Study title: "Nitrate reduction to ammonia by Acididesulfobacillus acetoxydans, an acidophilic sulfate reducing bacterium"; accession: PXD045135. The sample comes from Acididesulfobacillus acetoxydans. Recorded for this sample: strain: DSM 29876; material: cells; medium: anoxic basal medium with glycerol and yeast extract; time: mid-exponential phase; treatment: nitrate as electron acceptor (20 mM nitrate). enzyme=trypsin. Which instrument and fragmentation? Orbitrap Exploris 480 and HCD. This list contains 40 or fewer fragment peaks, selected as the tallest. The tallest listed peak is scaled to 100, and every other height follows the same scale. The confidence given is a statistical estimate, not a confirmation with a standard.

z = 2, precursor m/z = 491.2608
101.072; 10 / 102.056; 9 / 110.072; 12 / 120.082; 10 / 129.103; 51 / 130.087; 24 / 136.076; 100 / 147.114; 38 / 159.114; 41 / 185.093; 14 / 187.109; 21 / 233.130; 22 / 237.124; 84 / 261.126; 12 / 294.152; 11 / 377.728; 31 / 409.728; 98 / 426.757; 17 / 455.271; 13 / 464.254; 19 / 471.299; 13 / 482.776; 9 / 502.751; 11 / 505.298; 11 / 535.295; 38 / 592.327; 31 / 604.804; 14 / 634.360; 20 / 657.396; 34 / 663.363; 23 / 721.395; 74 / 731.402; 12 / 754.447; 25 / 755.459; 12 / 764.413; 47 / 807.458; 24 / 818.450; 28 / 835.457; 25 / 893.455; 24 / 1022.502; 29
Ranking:
* YPSVAGIM(ox)K, 0.99
Molecular formula: C44H72N10O13S | Theoretical neutral mass: 980.5001 Da | Share of listed intensity explained: 62% | Bonds covered: 7 of 8 | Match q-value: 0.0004 | Source protein: Electron transfer flavoprotein subunit beta (DEACI_0459, A0A8S0X370) | Protein's organism: Acididesulfobacillus acetoxydans | Order taken from the database: G6-I7
Assigned peaks: 129.103 (y1-18); 130.087 (y1-17); 136.076 (Imm-Y); 147.114 (y1); 159.114 (internal-SV-28); 185.093 (internal-PS); 187.109 (internal-SV); 233.130 (a2); 261.126 (b2); 294.152 (y2); 377.728 (y8-64(2+)); 409.728 (y8(2+)); 464.254 (y4); 471.299 (y5-64); 535.295 (y5); 634.360 (y6); 657.396 (y7-64); 721.395 (y7); 754.447 (y8-64); 818.450 (y8)
Likely co-fragmented peptide: TYSVEETASAMRK (3+, m/z 491.58): 505.298 (y4); 592.327 (y5); 663.363 (y6); 764.413 (y7); 893.455 (y8); 1022.502 (y9)